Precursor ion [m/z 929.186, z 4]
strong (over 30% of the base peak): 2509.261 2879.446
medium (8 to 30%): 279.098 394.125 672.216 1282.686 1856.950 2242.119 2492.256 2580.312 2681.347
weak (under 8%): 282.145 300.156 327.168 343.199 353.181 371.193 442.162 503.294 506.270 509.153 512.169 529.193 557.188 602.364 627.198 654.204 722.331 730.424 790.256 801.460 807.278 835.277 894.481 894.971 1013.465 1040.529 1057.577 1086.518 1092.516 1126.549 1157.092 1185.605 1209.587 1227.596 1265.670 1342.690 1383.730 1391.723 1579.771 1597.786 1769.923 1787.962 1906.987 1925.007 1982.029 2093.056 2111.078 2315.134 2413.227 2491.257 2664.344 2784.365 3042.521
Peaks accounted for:
m/z 503.294: y4
m/z 602.364: y5 +V
m/z 730.424: y6 +Q
m/z 801.460: y7 +A
m/z 1057.577: y9 +QQ
m/z 1282.686: y11 +PQ
m/z 1383.730: y12 +T
m/z 1787.962: y16
m/z 894.481: y16^2
m/z 1925.007: y17 +H
m/z 1982.029: y18 +G
m/z 2111.078: y19 +E
m/z 2242.119: y20 +M
m/z 1157.092: y21^2 +A
m/z 2509.261: y23 +PV
m/z 2580.312: y24 +A
m/z 2681.347: y25 +T
m/z 1391.723: y26^2 +T
m/z 2879.446: y27 +P
m/z 3042.521: y28 +Y
m/z 279.098: b2 +YD
m/z 394.125: b3 +D
m/z 557.188: b4 +Y
m/z 672.216: b5 +D
m/z 835.277: b6 +Y
m/z 1265.670: y11-NH3
m/z 1769.923: y16-H2O
m/z 1906.987: y17-H2O
m/z 2093.056: y19-H2O
m/z 2491.257: y23-H2O
m/z 2492.256: y23-NH3
m/z 2664.344: y25-NH3
m/z 654.204: b5-H2O
m/z 529.193: a4
m/z 282.145: int. PTT-H2O
m/z 300.156: int. PTT
m/z 327.168: int. TPQ
m/z 371.193: int. PTTA
m/z 442.162: int. YDY
m/z 506.270: int. PGHLT
m/z 509.153: int. DDYD
Peptide: YDDYDYPTTAPVAMEGHPGHLTPQQQAQVSQLR [99%]
Modified residues: none | Formula: C162H241N45O54S | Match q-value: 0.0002 | Precursor neutral mass: 3712.715 Da | Residues the ladder does not order: Y1-D2, P11-V12, P18-L21, P23-Q24, S30-R33

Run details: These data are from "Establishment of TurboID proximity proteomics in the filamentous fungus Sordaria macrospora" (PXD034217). The sample was sourced from Sordaria macrospora. Sample details: material: mycelium; medium: Sordaria Westergaard's medium with 50 nM biotin and 40 mg/L arginine; time: 4 days growth; treatment: biotin boost 10 µM, 30 min; extract: biotin affinity purification (Strep-Tactin). The digestion used trypsin. For these measurements the instrument was Q Exactive HF. Multiply charged fragments may be listed at their singly charged m/z, since the data were charge-deconvoluted.